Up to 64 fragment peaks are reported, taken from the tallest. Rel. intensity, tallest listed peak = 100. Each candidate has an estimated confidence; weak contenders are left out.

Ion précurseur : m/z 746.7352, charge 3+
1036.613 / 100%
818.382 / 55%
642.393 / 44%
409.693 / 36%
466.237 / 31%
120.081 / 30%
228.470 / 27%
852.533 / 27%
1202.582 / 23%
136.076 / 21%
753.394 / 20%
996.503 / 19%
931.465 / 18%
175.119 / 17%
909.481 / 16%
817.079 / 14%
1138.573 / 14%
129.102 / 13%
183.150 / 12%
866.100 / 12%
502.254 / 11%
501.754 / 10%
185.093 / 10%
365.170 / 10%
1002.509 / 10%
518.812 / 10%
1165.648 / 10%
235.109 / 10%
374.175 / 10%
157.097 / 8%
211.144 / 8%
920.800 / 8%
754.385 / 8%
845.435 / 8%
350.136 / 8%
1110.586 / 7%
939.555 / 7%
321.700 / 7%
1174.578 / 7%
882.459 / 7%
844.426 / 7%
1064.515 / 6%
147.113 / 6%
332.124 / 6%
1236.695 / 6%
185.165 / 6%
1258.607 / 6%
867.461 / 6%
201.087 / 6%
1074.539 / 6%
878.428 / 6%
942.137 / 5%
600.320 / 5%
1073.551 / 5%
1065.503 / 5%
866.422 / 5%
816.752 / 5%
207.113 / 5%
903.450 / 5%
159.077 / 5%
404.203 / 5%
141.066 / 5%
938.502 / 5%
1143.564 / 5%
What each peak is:
* 141.07 = internal-AS-H2O
* 157.10 = internal-PS-CO
* 159.08 = internal-AS
* 175.12 = y1
* 183.15 = internal-PL-CO
* 185.09 = internal-PS
* 201.09 = internal-AE
* 211.14 = internal-PL
* 321.70 = y6^2+
* 365.17 = b7-H2O^2+
* 374.18 = b7^2+
* 409.69 = b8^2+
* 466.24 = b9^2+
* 501.75 = b10^2+
* 502.25 = b10^2+ 13C
* 518.81 = y10^2+
* 642.39 = y6
* 754.39 = b8-CH4SO
* 818.38 = b8
* 852.53 = y8
* 867.46 = b9-CH4SO
* 931.47 = b9
* 938.50 = b10-CH4SO
* 939.56 = y9
* 1002.51 = b10
* 1036.61 = y10
* 1073.55 = b11
* 1165.65 = y11
* 1202.58 = b12
* 1236.70 = y12
Match: RDVM(ox)ASAALAAEPSPLPGSLIR - 0.90
Mass error: -0.0 ppm; Backbone bonds with an ion: 10 of 21; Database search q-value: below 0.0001; Residues whose order the peaks leave open: R1-A7, P15-L16, P17-I21

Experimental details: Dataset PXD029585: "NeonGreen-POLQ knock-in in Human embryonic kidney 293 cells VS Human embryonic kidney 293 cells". Source organism: Homo sapiens. The sample: strain: HEK-293T; material: nuclear extract; extract: mNeonGreen-Trap immunoprecipitation. The proteins were cleaved with trypsin. Acquisition details: instrument Orbitrap Exploris 480, fragmentation HCD.